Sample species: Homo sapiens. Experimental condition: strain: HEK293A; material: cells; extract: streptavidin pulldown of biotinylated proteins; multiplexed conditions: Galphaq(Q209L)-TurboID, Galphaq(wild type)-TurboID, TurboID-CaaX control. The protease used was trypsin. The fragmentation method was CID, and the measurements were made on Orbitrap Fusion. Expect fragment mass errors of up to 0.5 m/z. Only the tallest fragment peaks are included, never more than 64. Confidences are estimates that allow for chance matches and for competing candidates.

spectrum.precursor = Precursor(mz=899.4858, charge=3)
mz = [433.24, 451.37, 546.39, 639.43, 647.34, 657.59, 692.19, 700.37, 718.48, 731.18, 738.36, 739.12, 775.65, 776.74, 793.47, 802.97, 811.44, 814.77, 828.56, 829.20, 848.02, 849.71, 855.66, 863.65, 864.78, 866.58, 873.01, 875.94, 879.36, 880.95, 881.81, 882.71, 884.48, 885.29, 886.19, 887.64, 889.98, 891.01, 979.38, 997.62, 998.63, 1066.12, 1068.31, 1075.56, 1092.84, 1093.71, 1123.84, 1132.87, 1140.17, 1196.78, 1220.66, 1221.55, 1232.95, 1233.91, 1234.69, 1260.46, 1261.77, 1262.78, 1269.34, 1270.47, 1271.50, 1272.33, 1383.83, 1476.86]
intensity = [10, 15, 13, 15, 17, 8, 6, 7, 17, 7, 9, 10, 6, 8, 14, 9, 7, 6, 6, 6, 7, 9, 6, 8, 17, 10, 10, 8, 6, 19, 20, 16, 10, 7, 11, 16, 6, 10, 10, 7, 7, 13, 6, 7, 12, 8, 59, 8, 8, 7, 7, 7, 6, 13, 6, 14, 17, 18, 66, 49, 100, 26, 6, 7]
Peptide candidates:
- [+304.2071]-NESGTWIQYGEEK[+304.2071]DK[+304.2071]	99%
PTMs: a TMTpro tag on the N-terminus, a TMTpro tag on K13 and a TMTpro tag on K15 | Calculated mass: 2695.4275 Da | Precursor mass error: +3.0 ppm | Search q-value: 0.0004 | From protein: Zinc finger CCCH-type antiviral protein 1 (ZC3HAV1, Q7Z2W4) | Position in protein: 613-627 | Species: Homo sapiens | Observed mass: 2695.436 Da
Ion assignments: 1123.84 b14^2; 451.37 y1; 793.47 b5; 1066.12 b13^2 or y13-H2O^2; 1092.84 b7; 979.38 b6; 739.12 y7^2; 802.97 y8^2; 657.59 y6^2; 1093.71 b7+i; 1476.86 y7; 1220.66 b8; 1383.83 b9